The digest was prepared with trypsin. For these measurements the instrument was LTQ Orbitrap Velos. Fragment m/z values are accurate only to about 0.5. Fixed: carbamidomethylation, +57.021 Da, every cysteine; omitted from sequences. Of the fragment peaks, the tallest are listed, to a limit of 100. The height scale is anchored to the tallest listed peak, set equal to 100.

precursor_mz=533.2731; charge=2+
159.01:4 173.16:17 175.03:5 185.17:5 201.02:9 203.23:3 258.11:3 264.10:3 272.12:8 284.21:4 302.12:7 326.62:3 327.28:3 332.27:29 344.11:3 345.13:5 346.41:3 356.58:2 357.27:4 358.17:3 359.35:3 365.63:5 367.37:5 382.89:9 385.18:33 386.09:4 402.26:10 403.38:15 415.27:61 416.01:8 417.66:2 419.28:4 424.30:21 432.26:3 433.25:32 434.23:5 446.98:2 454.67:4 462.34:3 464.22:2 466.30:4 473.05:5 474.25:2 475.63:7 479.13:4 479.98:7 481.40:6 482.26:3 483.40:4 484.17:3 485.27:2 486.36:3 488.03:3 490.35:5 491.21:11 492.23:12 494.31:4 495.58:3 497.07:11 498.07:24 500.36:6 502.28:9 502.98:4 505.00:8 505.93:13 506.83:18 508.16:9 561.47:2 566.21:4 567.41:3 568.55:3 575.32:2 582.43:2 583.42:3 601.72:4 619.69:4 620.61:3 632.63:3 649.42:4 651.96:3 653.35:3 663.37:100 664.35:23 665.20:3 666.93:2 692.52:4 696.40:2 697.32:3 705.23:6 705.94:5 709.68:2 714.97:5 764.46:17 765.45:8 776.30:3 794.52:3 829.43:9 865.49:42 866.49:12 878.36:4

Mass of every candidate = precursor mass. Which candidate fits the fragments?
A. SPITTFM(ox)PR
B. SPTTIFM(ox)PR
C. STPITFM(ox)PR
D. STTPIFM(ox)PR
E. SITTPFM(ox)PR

Result: E, SITTPFM(ox)PR.

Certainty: high
Marked peaks:
y3: 419.28
y5: 663.37
y5²⁺: 332.27
y6: 764.46
y6²⁺: 382.89
y7: 865.49
y7²⁺: 433.25
b4: 403.38
b5: 500.36
b7: 794.52
y3-NH3: 402.26
y7-H2O²⁺: 424.30
b3-H2O: 284.21
b4-H2O: 385.18
a2: 173.16
b4-H2O M+1: 386.09
y5 M+1: 664.35
y6 M+1: 765.45
y7 M+1: 866.49